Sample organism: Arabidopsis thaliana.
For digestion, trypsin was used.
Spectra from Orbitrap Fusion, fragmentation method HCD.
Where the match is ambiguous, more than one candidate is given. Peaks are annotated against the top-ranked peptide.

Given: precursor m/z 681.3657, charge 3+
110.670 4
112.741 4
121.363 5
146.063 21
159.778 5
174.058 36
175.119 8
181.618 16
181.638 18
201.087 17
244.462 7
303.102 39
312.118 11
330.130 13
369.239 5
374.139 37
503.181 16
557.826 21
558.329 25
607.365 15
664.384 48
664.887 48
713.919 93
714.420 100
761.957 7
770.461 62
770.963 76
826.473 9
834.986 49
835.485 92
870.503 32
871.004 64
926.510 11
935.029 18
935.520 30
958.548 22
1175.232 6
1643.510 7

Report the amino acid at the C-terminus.
Arginine, written R.

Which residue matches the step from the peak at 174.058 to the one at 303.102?
The match is glutamate (E): gap 129.044, residue mass 129.043.

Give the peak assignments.
714.420 [y12++ iso1]; 713.919 [y12++]; 835.485 [y14++ iso1]; 770.963 [y13++ iso1]; 871.004 [y15++ iso1]; 770.461 [y13++]; 834.986 [y14++]; 664.887 [y11++ iso1]; 664.384 [y11++]; 303.102 [b2]; 374.139 [b3]; 174.058 [b1]; 870.503 [y15++]; 558.329 [y9++ iso1]; 958.548 [y8]; 146.063 [a1]; 557.826 [y9++]; 935.029 [y16++]; 201.087 [EA internal]; 503.181 [b4]; 607.365 [y10++]; 330.130 [EAE internal]; 926.510 [y16-NH3++]; 312.118 [EAE-H2O internal]; 826.473 [y14-NH3++]; 175.119 [y1]; 761.957 [y13-NH3++]

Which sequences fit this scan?
[Acetyl]-MEAEIVNVRPQLGFIQR (99%)

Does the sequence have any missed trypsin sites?
No missed sites.